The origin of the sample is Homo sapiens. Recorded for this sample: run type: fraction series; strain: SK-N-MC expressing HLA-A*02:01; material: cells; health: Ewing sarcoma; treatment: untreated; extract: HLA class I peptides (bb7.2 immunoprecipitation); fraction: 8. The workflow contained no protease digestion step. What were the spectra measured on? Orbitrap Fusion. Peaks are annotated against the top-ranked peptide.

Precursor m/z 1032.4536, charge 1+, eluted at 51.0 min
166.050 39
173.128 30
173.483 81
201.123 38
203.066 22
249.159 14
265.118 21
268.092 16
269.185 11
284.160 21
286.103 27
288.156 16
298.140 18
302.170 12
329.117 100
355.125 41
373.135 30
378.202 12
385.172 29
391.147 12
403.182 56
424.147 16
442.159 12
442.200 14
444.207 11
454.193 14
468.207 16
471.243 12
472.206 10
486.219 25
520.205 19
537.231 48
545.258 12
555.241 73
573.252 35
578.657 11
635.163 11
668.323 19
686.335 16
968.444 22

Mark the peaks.
ion	m/z
y1	166.05
a2	173.13
b2	201.12
y2-CH4SO	265.12
internal STI-H2O	284.16
b3	288.16
internal STI	302.17
y2	329.12
y3-CH4SO	378.20
b4-H2O	385.17
internal SDST	391.15
b4	403.18
y3	442.20
b5-H2O	472.21
b6-H2O	573.25
b7-H2O	686.34

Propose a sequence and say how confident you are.
SLSDSTIYM(ox)
Confidence: 99%
Competing matches: nothing close

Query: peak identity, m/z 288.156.
The peak at m/z 288.156 is b3: the first 3 residues (SLS), charge 1+.

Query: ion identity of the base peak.
The peak at m/z 329.117 is assigned to y2, which represents the last 2 residues (YM), charge 1+.